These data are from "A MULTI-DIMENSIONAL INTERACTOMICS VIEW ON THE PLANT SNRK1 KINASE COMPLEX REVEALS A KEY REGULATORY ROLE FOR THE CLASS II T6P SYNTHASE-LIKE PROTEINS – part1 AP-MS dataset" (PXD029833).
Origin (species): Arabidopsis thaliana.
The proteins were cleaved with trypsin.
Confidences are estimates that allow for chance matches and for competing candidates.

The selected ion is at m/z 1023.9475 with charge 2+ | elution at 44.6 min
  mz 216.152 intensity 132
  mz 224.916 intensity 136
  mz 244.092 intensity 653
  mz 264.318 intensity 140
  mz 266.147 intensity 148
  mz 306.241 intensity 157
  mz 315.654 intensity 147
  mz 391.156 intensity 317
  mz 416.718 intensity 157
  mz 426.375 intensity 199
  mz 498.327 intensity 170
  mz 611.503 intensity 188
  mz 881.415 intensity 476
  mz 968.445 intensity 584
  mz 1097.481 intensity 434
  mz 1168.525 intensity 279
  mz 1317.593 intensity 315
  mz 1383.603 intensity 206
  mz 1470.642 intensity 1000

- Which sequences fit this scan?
  DQFWSNTAESPVSEYMR
Confidence: confident, 99%

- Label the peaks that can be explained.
  244.092	b2
391.156	b3
881.415	y7
968.445	y8
1097.481	y9
1168.525	y10
1383.603	y12
1470.642	y13

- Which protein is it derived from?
  Protein HAIKU1 (IKU1, O82170), residues 140 to 156; the same sequence is also encoded elsewhere (other genes: 2).

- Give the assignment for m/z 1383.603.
  It is y12 at m/z 1383.603: the last 12 residues (NTAESPVSEYMR), charge 1+.

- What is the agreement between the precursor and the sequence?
  The m/z calculates to 1023.9467, so the error is +0.8 ppm.